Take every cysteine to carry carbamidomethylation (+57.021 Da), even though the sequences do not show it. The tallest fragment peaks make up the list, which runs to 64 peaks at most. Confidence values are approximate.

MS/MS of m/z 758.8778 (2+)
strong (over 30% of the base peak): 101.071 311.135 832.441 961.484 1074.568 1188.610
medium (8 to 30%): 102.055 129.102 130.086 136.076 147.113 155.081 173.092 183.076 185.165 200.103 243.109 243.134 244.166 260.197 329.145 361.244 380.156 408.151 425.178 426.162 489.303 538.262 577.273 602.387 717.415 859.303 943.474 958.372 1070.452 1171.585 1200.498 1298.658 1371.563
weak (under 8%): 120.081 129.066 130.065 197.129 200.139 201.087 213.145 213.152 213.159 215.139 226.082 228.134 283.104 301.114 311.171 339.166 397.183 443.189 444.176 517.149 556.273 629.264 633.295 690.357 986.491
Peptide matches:
1) EAQNLEDDLQTLK, toss-up
2) EAQNIEDDLQTLK, toss-up
Measured neutral mass: 1515.741 Da
Interpreted peaks for the first candidate: immonium Q 101.071 | a1 102.055 | y1-H2O 129.102 | y1-NH3 130.086 | y1 147.113 | a2 173.092 | b2-H2O 183.076 | int TL-H2O 197.129 | int AQ 200.103 | int NL-CO 200.139 | b2 201.087 | int TL 215.139 | int NL 228.134 | int QN 243.109 | int LE 243.134 | y2 260.197 | b3-H2O 311.135 | b3 329.145 | y3 361.244 | b4-H2O 425.178 | b4-NH3 426.162 | b4 443.189 | y4 489.303 | b5-H2O 538.262 | b5 556.273 | y5 602.387 | y6 717.415 | y7 832.441 | y8-H2O 943.474 | y8 961.484 | y9 1074.568 | y10-NH3 1171.585 | y10 1188.610 | y11-H2O 1298.658

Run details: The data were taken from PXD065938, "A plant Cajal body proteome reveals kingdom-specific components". In terms of species, the sample is from Nicotiana benthamiana. The study isolates plant Cajal bodies from Nicotiana benthamiana leaves by fluorescence-activated nuclei and particle sorting of coilin-GFP-labelled particles and profiles them by label-free proteomics against nuclear input and negative-control samples. TurboID proximity labelling with Cajal body proteins as baits, against free TurboID, complements the isolated proteome. The deposited runs are search-engine peak list partitions, each pooling spectra from all samples of one experiment. The sample: material: leaf; extract: streptavidin-enriched biotinylated proteins; treatment: biotin labelling; method: Q Exactive HF, top7; pooled peak list. Enzymatic digestion was performed using trypsin. Fragment peaks have been charge-reduced to 1+ wherever their charge could be determined.